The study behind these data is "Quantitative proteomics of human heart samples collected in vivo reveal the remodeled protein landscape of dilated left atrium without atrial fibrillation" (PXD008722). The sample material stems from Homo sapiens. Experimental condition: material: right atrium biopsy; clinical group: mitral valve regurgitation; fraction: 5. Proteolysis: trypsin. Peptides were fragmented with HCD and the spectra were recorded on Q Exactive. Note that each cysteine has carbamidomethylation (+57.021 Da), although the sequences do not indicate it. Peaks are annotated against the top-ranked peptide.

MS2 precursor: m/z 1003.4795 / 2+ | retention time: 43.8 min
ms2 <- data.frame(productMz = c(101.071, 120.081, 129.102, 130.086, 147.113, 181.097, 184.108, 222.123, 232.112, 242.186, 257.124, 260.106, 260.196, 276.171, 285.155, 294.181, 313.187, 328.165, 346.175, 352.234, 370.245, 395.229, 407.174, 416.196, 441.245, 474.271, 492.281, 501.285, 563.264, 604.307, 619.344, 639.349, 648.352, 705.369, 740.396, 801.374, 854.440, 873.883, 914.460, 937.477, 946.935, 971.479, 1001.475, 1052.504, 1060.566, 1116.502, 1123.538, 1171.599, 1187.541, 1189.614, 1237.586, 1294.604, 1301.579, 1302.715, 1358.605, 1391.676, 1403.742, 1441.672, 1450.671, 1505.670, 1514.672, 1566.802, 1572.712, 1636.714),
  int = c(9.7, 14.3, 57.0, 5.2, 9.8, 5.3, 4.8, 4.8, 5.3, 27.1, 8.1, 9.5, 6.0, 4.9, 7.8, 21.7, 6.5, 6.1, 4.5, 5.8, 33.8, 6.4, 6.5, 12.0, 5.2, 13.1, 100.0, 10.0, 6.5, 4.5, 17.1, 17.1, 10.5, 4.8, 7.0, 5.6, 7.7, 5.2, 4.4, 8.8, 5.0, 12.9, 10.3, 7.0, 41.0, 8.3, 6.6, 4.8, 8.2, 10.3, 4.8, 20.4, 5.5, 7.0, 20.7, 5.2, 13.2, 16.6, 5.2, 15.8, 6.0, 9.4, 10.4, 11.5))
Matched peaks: y(1) 147.113, y(2) 294.181, y(3) 395.229, y(4) 492.281, y(5) 639.349, y(6) 740.396, y(7) 854.440, y(8) 1001.475, y(9) 1116.502, y(10) 1187.541, y(11) 1301.579, y(12) 1358.605, y(13) 1505.670, y(14) 1636.714, y(16)^2+ 946.935, b(2) 242.186, b(3) 370.245, b(4) 501.285, b(5) 648.352, b(6) 705.369, b(13) 1514.672, y(1)-H2O 129.102, y(1)-NH3 130.086, y(2)-H2O 276.171, y(4)-H2O 474.271, y(8)-CH4SO 937.477, y(9)-CH4SO 1052.504, y(10)-CH4SO 1123.538, y(11)-CH4SO 1237.586, y(12)-CH4SO 1294.604, y(13)-CH4SO 1441.672, y(14)-CH4SO 1572.712, y(15)-H2O^2+ 873.883, b(3)-H2O 352.234, b(13)-CH4SO 1450.671, precursor-CH4SO^2+ 971.479, int(QM-CO) 232.112, int(QM) 260.106, int(TFP-H2O) 328.165, int(TFP) 346.175, int(QMF) 407.174, imm. Q 101.071, imm. F 120.081
Top hit: LKQMFGNADM[Oxidation]NTFPTFK
Certainty: 99%
PTMs: oxidation on M10; Formula: C90H136N22O26S2; Precursor error: +0.3 ppm; Intensity explained: 76%; Bond coverage: 16 of 16; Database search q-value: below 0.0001
Further peaks fit a co-eluting peptide: ALQQYTLEPSEKPFDLK, 2+, precursor 1004.03. Ions: y(2) 260.196, b(3) 313.187, b(4) 441.245, b(5) 604.307, y(5) 619.344, y(9) 1060.566, y(10) 1189.614, y(12) 1403.742, y(13) 1566.802